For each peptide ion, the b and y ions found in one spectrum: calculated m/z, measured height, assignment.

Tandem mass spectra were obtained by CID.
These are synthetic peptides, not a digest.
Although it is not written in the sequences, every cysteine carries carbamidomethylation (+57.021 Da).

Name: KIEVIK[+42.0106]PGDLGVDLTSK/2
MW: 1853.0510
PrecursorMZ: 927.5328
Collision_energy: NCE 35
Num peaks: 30
335.193 1 y3
371.229 2 b3
448.277 3 y4
470.297 3 b4
511.798 4 b9^2+
563.304 3 y5
583.381 8 b5
636.346 2 y12^2+
692.888 3 y13^2+
719.393 4 y7
753.487 44 b6
806.943 1 y15^2+
832.477 17 y8
850.540 3 b7
863.485 2 y16^2+
947.504 2 y9
1004.526 4 y10
1022.588 12 b9
1101.579 100 y11
1135.672 3 b10
1271.684 25 y12
1291.762 3 b12
1384.768 14 y13
1406.789 7 b13
1483.837 6 y14
1519.873 4 b14
1612.879 3 y15
1620.921 2 b15
1707.953 1 b16
1725.963 1 y16

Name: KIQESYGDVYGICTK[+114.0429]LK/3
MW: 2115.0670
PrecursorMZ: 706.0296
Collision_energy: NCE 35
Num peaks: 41
242.186 2 b2
260.197 3 y2
370.245 3 b3
375.195 1 b6^2+
382.210 11 y5^2+
438.752 11 y6^2+
461.219 3 b8^2+
467.263 14 y7^2+
499.287 5 b4
502.335 16 y3
510.753 7 b9^2+
548.795 50 y8^2+
586.320 4 b5
592.285 5 b10^2+
598.329 13 y9^2+
603.382 34 y4
620.796 12 b11^2+
655.842 4 y10^2+
677.338 15 b12^2+
684.353 6 y11^2+
749.383 5 b6
757.353 5 b13^2+
763.413 100 y5
765.885 4 y12^2+
806.404 3 b7
807.877 2 b14^2+
809.401 5 y13^2+
873.922 4 y14^2+
876.497 20 y6
921.431 30 b8
928.946 6 b15^2+
933.519 70 y7
937.951 5 y15^2+
985.488 15 b16^2+
994.493 9 y16^2+
1020.500 55 b9
1096.582 24 y8
1183.563 18 b10
1195.650 1 y9
1240.584 21 b11
1353.668 8 b12

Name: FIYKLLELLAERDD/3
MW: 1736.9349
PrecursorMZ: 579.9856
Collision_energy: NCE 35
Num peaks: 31
249.072 3 y2
261.160 8 b2
303.130 4 y5^2+
359.672 16 y6^2+
405.173 15 y3
416.214 7 y7^2+
424.223 7 b3
454.268 5 b7^2+
480.735 16 y8^2+
510.810 28 b8^2+
534.215 50 y4
537.277 28 y9^2+
552.318 100 b4
567.352 83 b9^2+
593.819 2 y10^2+
602.871 29 b10^2+
605.253 74 y5
657.867 3 y11^2+
665.402 2 b5
667.392 12 b11^2+
718.337 23 y6
739.398 54 y12^2+
745.443 27 b12^2+
778.486 7 b6
795.940 4 y13^2+
802.956 26 b13^2+
831.421 11 y7
907.529 9 b7
1020.613 27 b8
1073.547 2 y9
1133.697 2 b9

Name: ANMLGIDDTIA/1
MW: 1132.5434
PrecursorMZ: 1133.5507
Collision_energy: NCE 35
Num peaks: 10
430.212 1 b4
600.317 5 b6
647.325 2 y6
704.346 4 y7
715.344 6 b7
817.430 8 y8
830.371 9 b8
931.419 40 b9
948.471 7 y9
1044.503 100 b10

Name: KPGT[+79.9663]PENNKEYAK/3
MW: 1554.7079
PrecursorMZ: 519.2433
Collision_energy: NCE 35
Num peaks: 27
147.113 1 y1
218.150 1 y2
226.155 23 b2
281.125 2 b5^2+
319.679 3 y5^2+
376.701 5 y6^2+
381.213 10 y3
402.668 5 b7^2+
433.722 15 y7^2+
459.689 4 b8^2+
464.190 8 b4
498.243 25 y8^2+
510.256 36 y4
546.770 100 y9^2+
588.258 20 b10^2+
637.277 8 y10^2+
638.351 7 y5
665.787 76 y11^2+
669.790 7 b11^2+
690.286 7 b6
705.308 21 b12^2+
714.314 51 y12^2+
752.394 3 y6
804.329 2 b7
866.437 3 y7
918.372 1 b8
1092.532 4 y9

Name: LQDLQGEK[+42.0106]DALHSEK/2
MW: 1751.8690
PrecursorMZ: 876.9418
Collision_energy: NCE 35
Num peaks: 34
276.155 1 y2
357.177 23 b3
363.187 16 y3
470.261 9 b4
485.254 3 y8^2+
500.246 22 y4
570.780 2 b10^2+
578.286 3 y10^2+
598.320 8 b5
613.330 11 y5
642.315 3 y11^2+
655.341 2 b6
684.367 29 y6
695.852 1 b12^2+
698.857 28 y12^2+
739.368 2 b13^2+
756.370 48 y13^2+
784.384 6 b7
799.394 24 y7
803.889 6 b14^2+
820.400 5 y14^2+
954.489 6 b8
969.500 32 y8
1069.516 13 b9
1098.543 13 y9
1140.553 6 b10
1155.564 100 y10
1253.637 9 b11
1283.623 19 y11
1390.696 22 b12
1396.707 9 y12
1477.728 5 b13
1511.734 19 y13
1606.771 3 b14

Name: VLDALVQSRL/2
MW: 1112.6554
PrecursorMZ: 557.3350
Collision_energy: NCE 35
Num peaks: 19
213.160 4 b2
288.203 4 y2
328.187 4 b3
375.235 10 y3
399.224 6 b4
451.259 2 y8^2+
491.788 100 b9^2+
503.294 18 y4
507.801 3 y9^2+
512.308 20 b5
602.362 23 y5
611.376 13 b6
715.446 8 y6
739.435 7 b7
786.483 2 y7
826.467 3 b8
901.510 13 y8
982.568 6 b9
1014.594 1 y9

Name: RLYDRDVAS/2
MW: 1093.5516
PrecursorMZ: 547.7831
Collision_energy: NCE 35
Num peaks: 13
270.192 2 b2
276.155 7 y3
352.696 11 b5^2+
410.209 100 b6^2+
433.256 8 b3
459.743 19 b7^2+
469.733 2 y8^2+
495.262 36 b8^2+
662.310 3 y6
704.384 2 b5
819.411 15 b6
825.374 5 y7
938.458 8 y8

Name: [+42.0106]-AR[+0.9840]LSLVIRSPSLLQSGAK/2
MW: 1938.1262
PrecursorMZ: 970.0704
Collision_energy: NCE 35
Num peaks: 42
271.140 2 b2
362.203 16 y4
384.224 9 b3
471.256 6 b4
490.262 6 y5
568.843 2 b10^2+
584.340 4 b5
603.346 23 y6
612.359 2 b11^2+
628.870 5 y12^2+
668.901 2 b12^2+
678.404 6 y13^2+
683.409 16 b6
716.430 4 y7
725.443 3 b13^2+
734.946 6 y14^2+
778.462 22 y15^2+
789.472 7 b14^2+
796.493 4 b7
803.462 4 y8
832.988 6 b15^2+
835.004 46 y16^2+
897.018 20 b17^2+
900.515 32 y9
913.547 12 y17^2+
952.594 100 b8
987.547 39 y10
1039.626 27 b9
1136.679 3 b10
1143.648 39 y11
1223.711 9 b11
1256.732 54 y12
1336.795 28 b12
1355.801 26 y13
1449.879 66 b13
1468.885 3 y14
1555.917 18 y15
1577.937 30 b14
1664.969 9 b15
1669.001 1 y16
1721.991 12 b16
1793.028 17 b17

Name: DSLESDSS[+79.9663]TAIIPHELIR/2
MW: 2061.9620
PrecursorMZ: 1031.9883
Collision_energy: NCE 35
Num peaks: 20
401.287 2 y3
445.193 1 b4
530.330 1 y4
647.252 1 b6
667.389 1 y5
764.441 100 y6
766.379 4 y13^2+
767.327 1 b14^2+
809.895 1 y14^2+
877.525 30 y7
930.959 1 y16^2+
974.475 39 y17^2+
990.609 8 y8
1002.330 3 b9
1061.647 5 y9
1073.367 2 b10
1162.694 3 y10
1186.451 5 b11
1299.535 6 b12
1416.725 3 y12